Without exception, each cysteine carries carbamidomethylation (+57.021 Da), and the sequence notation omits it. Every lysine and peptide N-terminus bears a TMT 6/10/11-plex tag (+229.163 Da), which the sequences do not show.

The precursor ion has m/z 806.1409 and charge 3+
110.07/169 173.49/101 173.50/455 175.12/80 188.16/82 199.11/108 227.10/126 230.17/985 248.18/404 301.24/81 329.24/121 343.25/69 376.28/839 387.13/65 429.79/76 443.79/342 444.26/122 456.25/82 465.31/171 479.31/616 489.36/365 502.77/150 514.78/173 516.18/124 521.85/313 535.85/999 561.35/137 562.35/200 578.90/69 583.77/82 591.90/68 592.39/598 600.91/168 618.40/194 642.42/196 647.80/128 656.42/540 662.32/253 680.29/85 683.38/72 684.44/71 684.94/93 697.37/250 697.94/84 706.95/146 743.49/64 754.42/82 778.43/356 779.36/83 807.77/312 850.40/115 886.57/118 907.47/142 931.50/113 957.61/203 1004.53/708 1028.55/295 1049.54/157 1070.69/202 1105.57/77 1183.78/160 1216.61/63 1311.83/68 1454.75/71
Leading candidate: LKGEALLQTPECEIK (confidence 99%)
Formula: C99[13C]12H189N22[15N]3O31S | Theoretical neutral mass: 2415.4016 Da | Precursor mass error: -0.3 ppm | Cleavages seen: 12 of 14 | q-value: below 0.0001 | Order not shown by the fragments: K2-E4
Peaks accounted for:
110.07/169(unassigned) 173.49/101(unassigned) 173.50/455(unassigned) 175.12/80(unassigned) 188.16/82(unassigned) 199.11/108(TP internal) 227.10/126(PE internal) 230.17/985(intact tag) 248.18/404(unassigned) 301.24/81(unassigned) 329.24/121(unassigned) 343.25/69(b1+) 376.28/839(y1+) 387.13/65(PEC internal) 429.79/76(unassigned) 443.79/342(b4++) 444.26/122(unassigned) 456.25/82(unassigned) 465.31/171(unassigned) 479.31/616(b5++) 489.36/365(y2+) 502.77/150(y6++) 514.78/173(unassigned) 516.18/124(PECE internal) 521.85/313(unassigned) 535.85/999(b6++) 561.35/137(unassigned) 562.35/200(unassigned) 578.90/69(unassigned) 583.77/82(unassigned) 591.90/68(unassigned) 592.39/598(b7++) 600.91/168(unassigned) 618.40/194(y3+) 642.42/196(unassigned) 647.80/128(unassigned) 656.42/540(b8++) 662.32/253(unassigned) 680.29/85(unassigned) 683.38/72(unassigned) 684.44/71(unassigned) 684.94/93(unassigned) 697.37/250(unassigned) 697.94/84(b9-H2O++) 706.95/146(b9++) 743.49/64(unassigned) 754.42/82(unassigned) 778.43/356(y4+) 779.36/83(unassigned) 807.77/312(unassigned) 850.40/115(unassigned) 886.57/118(b4+) 907.47/142(y5+) 931.50/113(unassigned) 957.61/203(b5+) 1004.53/708(y6+) 1028.55/295(unassigned) 1049.54/157(unassigned) 1070.69/202(b6+) 1105.57/77(y7+) 1183.78/160(b7+) 1216.61/63(y8-NH3+) 1311.83/68(b8+) 1454.75/71(unassigned)

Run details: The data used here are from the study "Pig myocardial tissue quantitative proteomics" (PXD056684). Derived from Sus scrofa domesticus. Sample conditions: strain: Large White; material: myocardial tissue. The protein sample was treated with trypsin for digestion. Instrument: Orbitrap Fusion, HCD.